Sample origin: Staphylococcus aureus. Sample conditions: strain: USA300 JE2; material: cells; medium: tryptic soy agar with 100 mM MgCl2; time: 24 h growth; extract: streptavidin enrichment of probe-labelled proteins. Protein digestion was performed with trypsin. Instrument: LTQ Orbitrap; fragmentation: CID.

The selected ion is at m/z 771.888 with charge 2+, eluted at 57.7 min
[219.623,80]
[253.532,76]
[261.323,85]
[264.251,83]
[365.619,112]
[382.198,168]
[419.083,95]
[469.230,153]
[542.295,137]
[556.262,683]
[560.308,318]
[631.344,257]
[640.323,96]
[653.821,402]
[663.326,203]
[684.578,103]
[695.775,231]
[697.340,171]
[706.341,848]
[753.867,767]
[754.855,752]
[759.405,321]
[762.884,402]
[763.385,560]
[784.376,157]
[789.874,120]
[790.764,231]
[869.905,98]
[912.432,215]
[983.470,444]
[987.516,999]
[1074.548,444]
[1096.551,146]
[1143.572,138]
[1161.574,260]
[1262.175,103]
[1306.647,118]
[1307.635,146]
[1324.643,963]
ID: EGFLLAQDISSYSL
Match probability: 99%
Mods: none
Calculated monoisotopic mass: 1541.7613 Da
Intensity explained: 58%
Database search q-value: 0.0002
Measured neutral mass: 1541.761 Da
Peptide ends: one end was not made by the enzyme
Residues whose order the peaks leave open: E1-L4, D8-I9, S13-L14
What each peak is:
[219.623,80] [unknown]
[253.532,76] [unknown]
[261.323,85] [unknown]
[264.251,83] [unknown]
[365.619,112] [unknown]
[382.198,168] [y3]
[419.083,95] [unknown]
[469.230,153] [y4]
[542.295,137] [b5-H2O]
[556.262,683] [y5]
[560.308,318] [b5]
[631.344,257] [b6]
[640.323,96] [unknown]
[653.821,402] [unknown]
[663.326,203] [unknown]
[684.578,103] [unknown]
[695.775,231] [unknown]
[697.340,171] [unknown]
[706.341,848] [unknown]
[753.867,767] [unknown]
[754.855,752] [unknown]
[759.405,321] [b7]
[762.884,402] [precursor-H2O++]
[763.385,560] [precursor-H2O++ iso1]
[784.376,157] [y7]
[789.874,120] [unknown]
[790.764,231] [unknown]
[869.905,98] [unknown]
[912.432,215] [y8]
[983.470,444] [y9]
[987.516,999] [b9]
[1074.548,444] [b10]
[1096.551,146] [y10]
[1143.572,138] [b11-H2O]
[1161.574,260] [b11]
[1262.175,103] [unknown]
[1306.647,118] [unknown]
[1307.635,146] [unknown]
[1324.643,963] [b12]